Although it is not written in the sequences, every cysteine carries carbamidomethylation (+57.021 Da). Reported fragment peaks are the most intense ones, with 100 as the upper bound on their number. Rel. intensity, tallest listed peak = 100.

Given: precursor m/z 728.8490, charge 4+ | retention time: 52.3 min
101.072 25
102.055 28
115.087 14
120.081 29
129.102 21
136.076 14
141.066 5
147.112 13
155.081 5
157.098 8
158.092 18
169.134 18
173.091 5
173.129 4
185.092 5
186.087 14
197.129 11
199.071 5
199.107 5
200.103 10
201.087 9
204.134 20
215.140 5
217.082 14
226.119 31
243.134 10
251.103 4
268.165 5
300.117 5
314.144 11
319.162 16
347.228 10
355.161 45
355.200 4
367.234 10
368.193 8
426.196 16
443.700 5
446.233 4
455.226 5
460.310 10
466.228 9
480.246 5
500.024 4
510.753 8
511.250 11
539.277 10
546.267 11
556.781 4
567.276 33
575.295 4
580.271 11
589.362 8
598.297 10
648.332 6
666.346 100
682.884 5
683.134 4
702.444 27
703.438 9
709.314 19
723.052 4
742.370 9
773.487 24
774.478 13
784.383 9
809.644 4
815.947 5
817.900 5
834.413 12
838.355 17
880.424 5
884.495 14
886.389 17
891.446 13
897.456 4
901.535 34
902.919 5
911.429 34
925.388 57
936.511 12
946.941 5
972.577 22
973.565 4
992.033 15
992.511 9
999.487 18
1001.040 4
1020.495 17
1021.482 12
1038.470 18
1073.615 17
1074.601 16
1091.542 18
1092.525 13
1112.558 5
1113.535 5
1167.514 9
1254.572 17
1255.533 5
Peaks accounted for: immonium Q (101.072); immonium E (102.055); immonium F (120.081); y1-H2O (129.102); y1 (147.112); a2 (157.098); b2 (185.092); y2 (204.134); internal PGI (268.165); b3 (300.117); y3 (319.162); y6++ (355.161); internal PGIV (367.234); internal PVGN (368.193); internal PQEA (426.196); internal PVGNS (455.226); y4 (466.228); internal PDPGI (480.246); b6 (567.276); y5 (580.271); b7-H2O (648.332); b7 (666.346); y6 (709.314); y7 (838.355); y17-NH3++ (902.919); y17++ (911.429); y8 (925.388); y18++ (946.941); b10 (1020.495); y9 (1038.470); b11 (1091.542); y10 (1167.514)
Leading candidate: SPDPGIVPQEAPVGNSLSELSEENFDGK (99%)
Modified residues: none; Formula: C125H194N32O48; Calculated monoisotopic mass: 2911.3723 Da; Bond coverage: 16 of 27; Protein's organism: Homo sapiens; Observed mass: 2911.367 Da

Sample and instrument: The sample was sourced from Homo sapiens. Digestion protease: trypsin. Fragmented using HCD.